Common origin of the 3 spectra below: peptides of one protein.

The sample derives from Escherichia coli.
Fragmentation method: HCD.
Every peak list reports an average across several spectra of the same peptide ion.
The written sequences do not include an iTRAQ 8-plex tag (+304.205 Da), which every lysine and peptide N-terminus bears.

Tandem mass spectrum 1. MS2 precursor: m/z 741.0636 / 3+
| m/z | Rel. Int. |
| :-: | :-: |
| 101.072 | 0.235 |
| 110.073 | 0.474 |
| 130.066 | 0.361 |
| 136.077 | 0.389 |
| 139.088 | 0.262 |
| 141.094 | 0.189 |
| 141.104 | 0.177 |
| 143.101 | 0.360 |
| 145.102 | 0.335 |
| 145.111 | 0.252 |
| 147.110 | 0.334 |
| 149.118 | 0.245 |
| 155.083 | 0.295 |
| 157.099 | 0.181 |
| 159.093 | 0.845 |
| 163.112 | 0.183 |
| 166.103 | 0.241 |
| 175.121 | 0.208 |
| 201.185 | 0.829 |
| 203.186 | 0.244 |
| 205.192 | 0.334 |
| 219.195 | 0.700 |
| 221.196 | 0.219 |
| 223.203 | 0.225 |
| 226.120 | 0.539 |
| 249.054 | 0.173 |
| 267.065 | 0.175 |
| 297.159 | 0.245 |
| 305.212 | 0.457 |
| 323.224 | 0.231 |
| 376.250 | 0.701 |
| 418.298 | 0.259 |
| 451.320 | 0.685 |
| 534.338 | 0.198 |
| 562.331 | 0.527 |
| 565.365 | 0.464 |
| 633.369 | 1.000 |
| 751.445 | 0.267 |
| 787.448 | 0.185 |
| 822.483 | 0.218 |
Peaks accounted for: immonium Q 101.072 | immonium W 159.093 | int APG 226.120 | int PQA 297.159 | whole tag 305.212 | b1 376.250 | y1 451.320 | a2 534.338 | b2 562.331 | y2 565.365 | b3 633.369 | y3 751.445 | b5 787.448 | y4 822.483
Candidate: AWAPGWNSPQAWNK
Probability correct: 0.99

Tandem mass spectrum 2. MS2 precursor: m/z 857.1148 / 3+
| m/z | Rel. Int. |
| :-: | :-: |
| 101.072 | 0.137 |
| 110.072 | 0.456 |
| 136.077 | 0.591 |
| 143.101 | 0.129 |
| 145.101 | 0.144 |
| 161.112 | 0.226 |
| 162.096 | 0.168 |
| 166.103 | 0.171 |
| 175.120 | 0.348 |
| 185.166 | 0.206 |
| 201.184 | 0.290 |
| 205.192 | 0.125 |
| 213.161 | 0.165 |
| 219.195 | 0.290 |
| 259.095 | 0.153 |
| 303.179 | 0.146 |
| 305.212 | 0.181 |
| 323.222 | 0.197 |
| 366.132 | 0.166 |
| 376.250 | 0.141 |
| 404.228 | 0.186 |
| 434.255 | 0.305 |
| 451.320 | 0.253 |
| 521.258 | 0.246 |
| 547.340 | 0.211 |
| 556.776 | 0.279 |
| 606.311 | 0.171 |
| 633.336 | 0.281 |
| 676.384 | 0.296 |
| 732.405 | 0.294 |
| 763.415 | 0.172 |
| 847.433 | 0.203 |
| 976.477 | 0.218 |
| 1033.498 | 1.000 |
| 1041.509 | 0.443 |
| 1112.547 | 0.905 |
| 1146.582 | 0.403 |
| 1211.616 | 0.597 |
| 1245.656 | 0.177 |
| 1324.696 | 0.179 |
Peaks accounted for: immonium Q 101.072 | immonium Y 136.077 | y1 175.120 | int VL-CO 185.166 | int VL 213.161 | y3 303.179 | whole tag 305.212 | int SYD 366.132 | y4 404.228 | b1 434.255 | b2 547.340 | y6 633.336 | b3 676.384 | y7 732.405 | b4 763.415 | y8 847.433 | y9 976.477 | y10 1033.498 | b6 1041.509 | b7 1112.547 | y11 1146.582 | b8 1211.616 | y12 1245.656 | b9 1324.696
Candidate: EIESYDAVLVLGEDVTQTGAR
Probability correct: 0.99

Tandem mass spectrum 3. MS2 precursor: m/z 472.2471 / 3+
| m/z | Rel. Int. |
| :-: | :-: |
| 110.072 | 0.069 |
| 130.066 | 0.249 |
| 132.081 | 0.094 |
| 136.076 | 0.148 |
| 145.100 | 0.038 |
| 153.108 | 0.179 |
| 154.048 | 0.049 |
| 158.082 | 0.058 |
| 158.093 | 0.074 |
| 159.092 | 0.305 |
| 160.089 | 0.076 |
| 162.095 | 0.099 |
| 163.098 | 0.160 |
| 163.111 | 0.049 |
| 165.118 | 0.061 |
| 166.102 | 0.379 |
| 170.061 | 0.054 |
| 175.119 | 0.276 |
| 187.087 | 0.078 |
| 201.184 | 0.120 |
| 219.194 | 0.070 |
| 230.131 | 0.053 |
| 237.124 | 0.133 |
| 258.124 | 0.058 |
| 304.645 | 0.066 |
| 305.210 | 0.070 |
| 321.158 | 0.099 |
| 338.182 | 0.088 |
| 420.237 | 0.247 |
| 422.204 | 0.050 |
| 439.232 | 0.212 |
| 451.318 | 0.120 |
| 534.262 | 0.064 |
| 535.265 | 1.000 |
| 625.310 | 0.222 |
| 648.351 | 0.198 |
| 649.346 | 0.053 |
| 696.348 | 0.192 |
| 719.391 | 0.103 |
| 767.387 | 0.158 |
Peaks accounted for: immonium Y 136.076 | y1-NH3 158.093 | immonium W 159.092 | y1 175.119 | int AW-CO 230.131 | int AW 258.124 | y4-NH3 2+ 304.645 | whole tag 305.210 | y2-NH3 321.158 | y2 338.182 | b1 420.237 | y3-NH3 422.204 | y3 439.232 | b2 535.265 | y4 625.310 | b3 648.351 | b3 iso1 649.346 | y5 696.348 | b4 719.391 | y6 767.387
Candidate: DDIAAWTYR
Probability correct: 0.99

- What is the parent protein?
  NADH-quinone oxidoreductase subunit G (nuoG, P33602).

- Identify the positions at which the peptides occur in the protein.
  EIESYDAVLVLGEDVTQTGAR (368-388), DDIAAWTYR (440-448), AWAPGWNSPQAWNK (754-767).

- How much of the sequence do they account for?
  44/908 residues (5%).